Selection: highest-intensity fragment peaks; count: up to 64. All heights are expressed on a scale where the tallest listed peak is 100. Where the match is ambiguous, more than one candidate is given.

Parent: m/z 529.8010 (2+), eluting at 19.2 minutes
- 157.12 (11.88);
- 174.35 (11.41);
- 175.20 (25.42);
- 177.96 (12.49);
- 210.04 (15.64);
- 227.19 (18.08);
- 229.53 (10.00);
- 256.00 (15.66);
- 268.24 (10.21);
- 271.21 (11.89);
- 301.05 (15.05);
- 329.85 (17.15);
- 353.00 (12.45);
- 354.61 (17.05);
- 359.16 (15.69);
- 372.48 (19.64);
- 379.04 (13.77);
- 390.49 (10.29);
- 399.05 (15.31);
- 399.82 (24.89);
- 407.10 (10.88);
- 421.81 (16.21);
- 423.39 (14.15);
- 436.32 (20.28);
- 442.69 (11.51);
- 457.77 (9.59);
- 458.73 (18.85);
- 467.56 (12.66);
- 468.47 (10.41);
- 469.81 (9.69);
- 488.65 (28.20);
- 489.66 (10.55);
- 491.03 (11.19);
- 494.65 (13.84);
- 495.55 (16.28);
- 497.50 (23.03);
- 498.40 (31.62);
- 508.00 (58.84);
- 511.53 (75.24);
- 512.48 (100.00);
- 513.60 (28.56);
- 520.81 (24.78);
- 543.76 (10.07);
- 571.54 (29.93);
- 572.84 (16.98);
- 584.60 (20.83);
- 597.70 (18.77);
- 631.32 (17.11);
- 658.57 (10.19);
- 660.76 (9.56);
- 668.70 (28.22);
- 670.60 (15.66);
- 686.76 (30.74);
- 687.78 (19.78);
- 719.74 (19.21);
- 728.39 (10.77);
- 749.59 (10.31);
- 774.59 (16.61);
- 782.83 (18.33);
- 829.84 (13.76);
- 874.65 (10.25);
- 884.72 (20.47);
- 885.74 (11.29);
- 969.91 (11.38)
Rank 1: TDRDLVLAR (0.98)
Mods: none; Molecular formula: C44H79N15O15; Calculated mass: 1057.5880 Da; Precursor error: -0.5 ppm; Bonds covered: 4 of 8; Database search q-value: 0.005; Protein's organism: Streptomyces lividans; Observed mass: 1057.587 Da; Stretches of unproven order: T1-R3, V6-A8
Assignments:
175.20  y1
458.73  y4
571.54  y5
686.76  y6
488.65  b4
884.72  b8
584.60  b5-NH3
489.66  b4 iso1
885.74  b8 iso1

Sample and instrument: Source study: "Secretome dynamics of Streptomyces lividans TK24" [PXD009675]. The sample comes from Streptomyces lividans TK24. Sample details: strain: TK24; material: culture supernatant (secretome); medium: minimal medium; time: late-log exponential phase; method: in-solution digestion. Protease used: trypsin. These are CID spectra. Low-resolution MS/MS; allow 0.5 m/z on fragment masses.